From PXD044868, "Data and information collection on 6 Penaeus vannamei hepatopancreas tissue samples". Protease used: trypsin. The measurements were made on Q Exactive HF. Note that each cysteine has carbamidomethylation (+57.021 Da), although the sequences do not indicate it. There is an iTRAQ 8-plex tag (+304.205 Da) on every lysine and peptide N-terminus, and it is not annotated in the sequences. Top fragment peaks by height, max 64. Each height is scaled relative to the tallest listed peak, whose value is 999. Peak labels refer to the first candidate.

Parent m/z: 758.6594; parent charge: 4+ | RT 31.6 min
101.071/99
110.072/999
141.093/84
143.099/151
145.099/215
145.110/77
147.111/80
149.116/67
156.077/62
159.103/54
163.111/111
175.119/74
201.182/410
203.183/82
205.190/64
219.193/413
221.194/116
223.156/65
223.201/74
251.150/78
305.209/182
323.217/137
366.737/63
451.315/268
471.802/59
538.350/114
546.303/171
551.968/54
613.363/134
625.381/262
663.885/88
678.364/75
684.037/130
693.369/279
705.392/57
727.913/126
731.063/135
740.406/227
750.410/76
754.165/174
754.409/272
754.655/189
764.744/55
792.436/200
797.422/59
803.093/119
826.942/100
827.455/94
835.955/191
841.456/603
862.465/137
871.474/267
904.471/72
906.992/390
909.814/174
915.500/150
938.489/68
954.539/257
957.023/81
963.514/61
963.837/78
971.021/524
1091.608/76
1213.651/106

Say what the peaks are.
mz,ion
451.315,y1+
538.350,y2+
625.381,y3+
740.406,y4+
841.456,y5+
954.539,y6+
1091.608,y7+
546.303,y7++
366.737,b4++
471.802,b6++
613.363,b9++
663.885,b10++
727.913,b11++
792.436,b12++
835.955,b13++
871.474,b14++
906.992,b15++
971.021,b16++
693.369,b17+++
731.063,b18+++
764.744,b19+++
803.093,b20+++
826.942,b13-H2O++
862.465,b14-H2O++
754.165,prec-H2O++++
754.409,prec-NH3++++
223.156,internal-HL-CO
251.150,internal-HL
101.071,imm(Q)
110.072,imm(H)
754.655,prec-NH3++++ 13C

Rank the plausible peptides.
GTLRPLPGETQESAAQHLTN[+0.9840]SSK, confident, 99%